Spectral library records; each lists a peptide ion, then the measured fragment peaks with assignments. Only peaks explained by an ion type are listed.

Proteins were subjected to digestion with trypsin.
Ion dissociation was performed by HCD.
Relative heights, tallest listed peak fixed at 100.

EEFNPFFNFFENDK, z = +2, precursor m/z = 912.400
259.094 = 100 [b2]
1304.601 = 88 [y10]
1060.466 = 52 [y8]
262.120 = 45 [internal-FN]
231.098 = 40 [a2]
653.303 = 32 [internal-PFFNF]
245.129 = 29 [internal-PF]
652.292 = 28 [y5]
505.223 = 27 [y4]
217.133 = 26 [internal-PF-CO]
241.083 = 20 [b2-H2O]
1207.538 = 20 [y9]
799.347 = 18 [y6]
376.182 = 16 [y3]
Confidence: very high